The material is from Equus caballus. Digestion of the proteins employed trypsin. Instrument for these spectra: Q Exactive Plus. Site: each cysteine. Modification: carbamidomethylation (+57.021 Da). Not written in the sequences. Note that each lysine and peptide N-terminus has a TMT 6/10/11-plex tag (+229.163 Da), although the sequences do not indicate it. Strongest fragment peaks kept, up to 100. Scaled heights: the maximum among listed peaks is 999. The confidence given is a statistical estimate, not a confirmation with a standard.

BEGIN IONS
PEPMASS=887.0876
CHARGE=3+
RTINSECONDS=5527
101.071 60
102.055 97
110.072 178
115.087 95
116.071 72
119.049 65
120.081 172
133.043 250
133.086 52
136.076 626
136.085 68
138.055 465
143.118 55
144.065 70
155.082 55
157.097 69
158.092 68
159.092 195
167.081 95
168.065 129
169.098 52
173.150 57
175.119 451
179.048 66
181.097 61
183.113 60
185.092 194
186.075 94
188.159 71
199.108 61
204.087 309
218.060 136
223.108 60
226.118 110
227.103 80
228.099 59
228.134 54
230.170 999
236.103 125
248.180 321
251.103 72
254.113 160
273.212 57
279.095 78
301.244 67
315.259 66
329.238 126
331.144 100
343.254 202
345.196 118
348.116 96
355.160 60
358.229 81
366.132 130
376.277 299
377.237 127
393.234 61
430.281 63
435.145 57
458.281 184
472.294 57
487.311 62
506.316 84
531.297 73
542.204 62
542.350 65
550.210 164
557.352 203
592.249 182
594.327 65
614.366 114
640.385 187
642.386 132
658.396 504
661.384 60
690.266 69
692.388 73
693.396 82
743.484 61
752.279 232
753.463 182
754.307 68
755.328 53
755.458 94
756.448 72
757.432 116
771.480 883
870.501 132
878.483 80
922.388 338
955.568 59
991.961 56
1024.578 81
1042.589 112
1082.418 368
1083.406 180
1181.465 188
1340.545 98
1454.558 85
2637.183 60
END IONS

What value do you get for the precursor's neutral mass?
The neutral mass is 2658.241 Da, from (m/z − 1.00728) × 3.

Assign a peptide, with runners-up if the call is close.
VEVTLPSSYDSAVCGLCGNMDR (0.99)

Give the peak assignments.
- 102.055: E immonium
- 133.043: C(cam) immonium
- 136.076: Y immonium
- 158.092: y1-NH3
- 175.119: y1
- 230.170: whole tag
- 301.244: a1
- 329.238: b1
- 331.144: int(AVC)
- 348.116: int(SYD-H2O)
- 366.132: int(SYD)
- 430.281: a2
- 458.281: b2
- 550.210: int(PSSYD)
- 557.352: b3
- 592.249: y5
- 640.385: b4-H2O
- 658.396: b4
- 743.484: a5
- 752.279: y6
- 753.463: b5-H2O
- 771.480: b5
- 922.388: y8
- 955.568: b7
- 1024.578: b8-H2O
- 1042.589: b8
- 1082.418: y9

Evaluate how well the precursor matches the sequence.
Compared with the calculated m/z (887.0836), the error amounts to +4.5 ppm.

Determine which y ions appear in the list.
y1, y5, y6, y8 and y9.

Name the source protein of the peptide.
Fc gamma binding protein (FCGBP, A0A3Q2I7S8), residues 1498 to 1519.